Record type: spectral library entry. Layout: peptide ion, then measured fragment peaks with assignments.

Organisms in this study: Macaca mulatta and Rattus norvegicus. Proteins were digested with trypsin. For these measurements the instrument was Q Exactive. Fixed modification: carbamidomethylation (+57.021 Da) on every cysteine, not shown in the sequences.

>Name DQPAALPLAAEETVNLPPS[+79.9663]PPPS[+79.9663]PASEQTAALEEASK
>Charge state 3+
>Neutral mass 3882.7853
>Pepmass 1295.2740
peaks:
305.179 ... 188 (y3)
309.152 ... 148
325.220 ... 142
353.214 ... 334 (int. PAAL)
361.182 ... 199
362.107 ... 539 (int. PPS[+79.9663])
366.135 ... 111
369.220 ... 124
412.176 ... 177 (b4)
422.235 ... 222 (int. NLPP)
434.220 ... 266 (y4)
450.226 ... 113
466.189 ... 106 (b5-NH3)
482.256 ... 167 (int. PLAAE)
483.213 ... 521 (b5)
563.263 ... 305 (y5)
578.287 ... 157 (b6-H2O)
596.297 ... 427 (b6)
611.296 ... 245 (int. PLAAEE)
676.342 ... 315 (y6)
694.327 ... 164
712.342 ... 144
722.282 ... 262
747.380 ... 315 (y7)
793.404 ... 202
811.409 ... 139
818.419 ... 183 (y8)
828.399 ... 109
877.469 ... 180 (b9)
896.435 ... 371 (y18-H3PO4 2+)
896.924 ... 404
919.463 ... 175 (y9)
925.452 ... 296
930.944 ... 140
939.513 ... 128
945.420 ... 509 (y18 2+)
948.516 ... 112
979.936 ... 204 (y19-H3PO4 2+)
1020.526 ... 143
1027.997 ... 165
1038.536 ... 766
1047.531 ... 115 (y10)
1068.478 ... 144
1076.984 ... 999 (y21-H3PO4 2+)
1117.472 ... 116
1125.970 ... 290 (y21 2+)
1176.565 ... 133 (y11)
1263.592 ... 318 (y12)
1390.754 ... 196
1431.684 ... 622 (y14)
1500.726 ... 113
1597.759 ... 236 (y16-H3PO4)
1633.829 ... 358 (b16)
1694.800 ... 117 (y17-H3PO4)
1695.759 ... 240
1791.864 ... 364 (y18-H3PO4)
1792.839 ... 416
1860.888 ... 139
1889.834 ... 283 (y18)
1958.880 ... 225
2055.009 ... 134
2055.971 ... 238
2056.937 ... 166
2152.969 ... 181 (y21-H3PO4)
//
Est. probability: 99%

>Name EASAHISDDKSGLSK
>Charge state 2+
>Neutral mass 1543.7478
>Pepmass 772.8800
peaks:
110.071 ... 334 (H immonium)
129.102 ... 429 (y1-H2O)
130.086 ... 46 (y1-NH3)
147.112 ... 139 (y1)
157.133 ... 171
173.091 ... 112 (a2)
175.119 ... 53
185.127 ... 57
201.085 ... 42 (b2)
209.103 ... 59 (int. AH)
216.133 ... 143 (y2-H2O)
223.154 ... 55 (int. HI-CO)
234.144 ... 411 (y2)
244.166 ... 54
251.149 ... 193 (int. HI)
258.144 ... 46 (int. SGL)
270.108 ... 65 (b3-H2O)
288.117 ... 48 (b3)
314.171 ... 50
341.145 ... 112 (b4-H2O)
347.229 ... 52 (y3)
404.251 ... 141 (y4)
450.207 ... 149
468.219 ... 259 (a5)
473.272 ... 54 (y5-H2O)
478.204 ... 295 (b5-H2O)
491.282 ... 204 (y5)
496.213 ... 678 (b5)
529.240 ... 146
581.300 ... 152 (a6)
591.284 ... 174 (b6-H2O)
593.807 ... 405 (y11 2+)
601.361 ... 45 (y6-H2O)
609.298 ... 419 (b6)
610.294 ... 106
619.378 ... 262 (y6)
629.819 ... 44
642.307 ... 41
672.836 ... 100 (y13 2+)
678.322 ... 41 (b7-H2O)
696.329 ... 60 (b7)
703.327 ... 104
734.406 ... 274 (y7)
754.873 ... 103
755.370 ... 109
763.873 ... 500 (parent-H2O 2+)
793.345 ... 48 (b8-H2O)
811.350 ... 99 (b8)
816.401 ... 45
849.433 ... 59 (y8)
852.380 ... 51
908.370 ... 55 (b9-H2O)
918.446 ... 102 (y9-H2O)
926.381 ... 127 (b9)
936.458 ... 999 (y9)
953.452 ... 44
981.426 ... 56
1049.544 ... 758 (y10)
1054.471 ... 49 (b10)
1165.543 ... 55
1186.602 ... 212 (y11)
1187.588 ... 103
1257.617 ... 40
1311.600 ... 42 (b13)
//
Est. probability: 99%

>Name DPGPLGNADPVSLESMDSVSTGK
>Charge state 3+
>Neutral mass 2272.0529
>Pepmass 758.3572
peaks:
168.980 ... 420
169.133 ... 237
171.113 ... 160
173.128 ... 525
175.118 ... 170
183.149 ... 154
187.071 ... 94
197.128 ... 191
201.123 ... 383
204.133 ... 75 (y2)
213.087 ... 90 (b2)
215.138 ... 79
242.149 ... 91
243.133 ... 87
266.148 ... 287 (int. PVS-H2O)
274.119 ... 163
284.159 ... 77 (int. PVS)
299.061 ... 78
305.181 ... 159 (y3)
343.932 ... 403
359.927 ... 152
392.212 ... 340 (y4)
467.715 ... 84
480.243 ... 81 (b5)
513.277 ... 167
518.238 ... 179
568.269 ... 91 (y11-H2O 2+)
570.299 ... 217
578.311 ... 232 (y6)
584.296 ... 89
625.297 ... 74
641.335 ... 212
651.306 ... 84 (b7)
658.338 ... 83
665.319 ... 87
686.417 ... 230
693.340 ... 328 (y7)
709.374 ... 147
720.891 ... 93
721.393 ... 173
722.344 ... 233 (b8)
794.398 ... 88
801.442 ... 95
824.380 ... 239 (y8)
837.374 ... 999 (b9)
872.424 ... 75
874.425 ... 74
875.441 ... 73
908.439 ... 157
911.415 ... 530 (y9)
937.465 ... 171
1022.443 ... 156 (y10-H2O)
1033.500 ... 164 (b11)
1040.449 ... 348 (y10)
1057.550 ... 77
1065.518 ... 89
1102.525 ... 372 (b12-H2O)
1108.534 ... 155
1121.534 ... 82
1150.571 ... 224
1240.574 ... 296 (y12)
1255.566 ... 282
1314.668 ... 148
1320.683 ... 144
//
Est. probability: 99%

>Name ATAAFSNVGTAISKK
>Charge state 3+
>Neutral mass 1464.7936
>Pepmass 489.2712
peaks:
101.071 ... 148
102.055 ... 193
110.071 ... 233
120.081 ... 692 (F immonium)
127.086 ... 137
129.102 ... 999 (y1-H2O)
130.086 ... 178 (y1-NH3)
132.077 ... 193
134.993 ... 111
136.075 ... 154
137.009 ... 337
143.118 ... 274
145.097 ... 409 (a2)
147.112 ... 280 (y1)
155.081 ... 279 (b2-H2O)
155.118 ... 113
168.981 ... 159
170.976 ... 102
173.091 ... 296 (b2)
175.119 ... 417
183.113 ... 117
183.149 ... 219
185.091 ... 160
191.117 ... 109
199.107 ... 133
201.123 ... 194
211.144 ... 211
213.086 ... 278
216.133 ... 121 (a3)
225.098 ... 160
226.082 ... 129
226.118 ... 198 (b3-H2O)
227.101 ... 118
235.116 ... 127
243.107 ... 203
275.207 ... 107 (y2)
298.175 ... 118
304.161 ... 187
339.238 ... 106
362.240 ... 132 (y3)
407.701 ... 169
486.215 ... 129
540.239 ... 183
553.297 ... 166
559.312 ... 117
576.329 ... 131 (y11 2+)
599.387 ... 434
611.842 ... 164 (y12 2+)
619.305 ... 110
639.331 ... 142
652.340 ... 153
653.328 ... 238
666.381 ... 291
678.353 ... 108
704.428 ... 592 (y7)
752.409 ... 177
777.428 ... 190
778.378 ... 187
803.498 ... 137 (y8)
814.396 ... 179
825.479 ... 336
917.541 ... 156 (y9)
1003.497 ... 105
1004.572 ... 222 (y10)
//
Est. probability: 99%

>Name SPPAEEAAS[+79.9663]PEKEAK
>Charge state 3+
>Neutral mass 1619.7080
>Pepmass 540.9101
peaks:
129.102 ... 415 (y1-H2O)
130.086 ... 155 (y1-NH3)
136.062 ... 82
139.086 ... 243
141.102 ... 157 (int. PA-CO)
147.112 ... 207 (y1)
152.057 ... 50
155.081 ... 47
157.097 ... 999 (a2)
167.081 ... 125 (b2-H2O)
169.097 ... 313 (int. PA)
173.092 ... 70 (int. AE-CO)
175.118 ... 90
185.092 ... 351 (b2)
200.139 ... 65 (y2-H2O)
201.086 ... 98 (int. AE)
204.080 ... 53
218.150 ... 267 (y2)
227.102 ... 51 (int. PE)
240.134 ... 71
241.081 ... 64
246.155 ... 51
264.133 ... 189 (b3-H2O)
298.139 ... 209 (int. PAE)
329.180 ... 98 (y3-H2O)
330.128 ... 71 (int. AEE)
347.191 ... 68 (y3)
351.196 ... 125 (y6 2+)
427.181 ... 160 (int. PAEE)
442.231 ... 79
446.888 ... 58
475.286 ... 124 (y4)
479.238 ... 89
484.238 ... 54 (int. PEKE)
491.270 ... 60
492.247 ... 77
498.216 ... 88 (int. PAEEA)
523.250 ... 48
529.273 ... 42
567.209 ... 66
576.781 ... 77
585.785 ... 91 (y11-H3PO4 2+)
621.304 ... 94 (y12-H3PO4 2+)
660.824 ... 46
664.287 ... 90 (b7-H2O)
669.830 ... 451 (y13-H3PO4 2+)
678.242 ... 46
678.834 ... 91
701.381 ... 319 (y6)
718.820 ... 70 (y13 2+)
719.316 ... 84 (y13 2+ iso1)
735.330 ... 71 (b8-H2O)
770.400 ... 115 (y7-H3PO4)
788.409 ... 79
841.436 ... 141 (y8-H3PO4)
859.449 ... 64
912.477 ... 141 (y9-H3PO4)
930.488 ... 42
992.461 ... 43
1010.459 ... 52 (y9)
1041.516 ... 79 (y10-H3PO4)
1121.500 ... 63
1170.560 ... 110 (y11-H3PO4)
1241.599 ... 44 (y12-H3PO4)
//
Est. probability: 99%

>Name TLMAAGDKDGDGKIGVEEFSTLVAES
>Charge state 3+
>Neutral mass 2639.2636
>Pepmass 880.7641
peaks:
187.069 ... 112
187.106 ... 167
187.142 ... 919 (a2)
197.126 ... 153 (b2-H2O)
199.069 ... 282
201.085 ... 839 (int. AE)
215.137 ... 821 (b2)
217.079 ... 999 (y2-H2O)
235.089 ... 193 (y2)
258.142 ... 113
259.089 ... 111 (int. EE)
276.153 ... 107
284.158 ... 139
286.137 ... 937 (int. GVE)
288.115 ... 342 (y3-H2O)
300.156 ... 99
301.154 ... 128
306.125 ... 168 (y3)
346.176 ... 350 (b3)
357.209 ... 380
385.204 ... 174
387.184 ... 115 (y4-H2O)
405.196 ... 107 (y4)
415.179 ... 100 (int. GVEE)
417.212 ... 265 (b4)
462.213 ... 186
470.239 ... 139 (b5-H2O)
484.241 ... 92
488.247 ... 175 (b5)
549.247 ... 424
660.297 ... 110 (b7)
662.330 ... 137
776.368 ... 223
829.881 ... 86
831.918 ... 148
845.390 ... 119
876.296 ... 99
894.419 ... 373 (b18 2+)
903.414 ... 185 (b9)
905.415 ... 156
936.921 ... 145
945.931 ... 112
946.427 ... 142
962.432 ... 979
967.952 ... 142 (b19 2+)
1002.462 ... 242 (b20-H2O 2+)
1011.470 ... 160 (b20 2+)
1043.983 ... 293
1052.518 ... 90
1052.988 ... 670 (b21-H2O 2+)
1061.499 ... 292
1070.510 ... 93
1075.462 ... 294 (b11)
1096.533 ... 95
1104.537 ... 173
1109.530 ... 176 (b22-H2O 2+)
1118.537 ... 224 (b22 2+)
1149.505 ... 143
1260.584 ... 147 (b13)
1265.588 ... 105
1373.658 ... 159 (b14)
1529.737 ... 87 (b16)
1748.818 ... 134
1918.923 ... 87
//
Est. probability: 99%